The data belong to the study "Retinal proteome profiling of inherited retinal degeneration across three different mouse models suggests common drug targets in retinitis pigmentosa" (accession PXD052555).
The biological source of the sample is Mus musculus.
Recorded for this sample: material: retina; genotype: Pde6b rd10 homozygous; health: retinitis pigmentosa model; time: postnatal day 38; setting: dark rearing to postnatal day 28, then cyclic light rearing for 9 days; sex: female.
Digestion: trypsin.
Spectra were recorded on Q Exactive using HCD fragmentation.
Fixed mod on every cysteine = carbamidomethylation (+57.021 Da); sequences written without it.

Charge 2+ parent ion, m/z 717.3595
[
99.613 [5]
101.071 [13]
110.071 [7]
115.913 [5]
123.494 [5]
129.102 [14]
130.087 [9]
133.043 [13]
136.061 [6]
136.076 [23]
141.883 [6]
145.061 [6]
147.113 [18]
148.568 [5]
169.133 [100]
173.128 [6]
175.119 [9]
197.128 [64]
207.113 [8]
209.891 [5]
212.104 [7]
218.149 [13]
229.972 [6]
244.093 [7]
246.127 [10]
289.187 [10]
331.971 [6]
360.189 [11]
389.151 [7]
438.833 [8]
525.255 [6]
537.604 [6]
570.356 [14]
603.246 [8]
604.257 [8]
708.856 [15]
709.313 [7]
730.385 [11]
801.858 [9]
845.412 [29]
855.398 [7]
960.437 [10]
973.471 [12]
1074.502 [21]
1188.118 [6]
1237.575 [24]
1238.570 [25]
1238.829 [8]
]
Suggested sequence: PVYTQDCPLAAAK 0.99
Mods: only the fixed ones; Monoisotopic mass: 1432.7021 Da; Error: +1.7 ppm; Bonds covered: 10 of 12; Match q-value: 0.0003; Protein match: Alanine--tRNA ligase, cytoplasmic (Aars1, Q8BGQ7); Organism: Mus musculus
Fragment ions: y1 at 147.113 | y2 at 218.149 | y3 at 289.187 | y6 at 570.356 | y7 at 730.385 | y8 at 845.412 | y9 at 973.471 | y11 at 1237.575 | b2 at 197.128 | b3 at 360.189 | b9 at 1074.502 | y1-H2O at 129.102 | y1-NH3 at 130.087 | a2 at 169.133 | internal-QD at 244.093 | imm. Q at 101.071 | imm. C(cam) at 133.043 | imm. Y at 136.076 | y11+i at 1238.570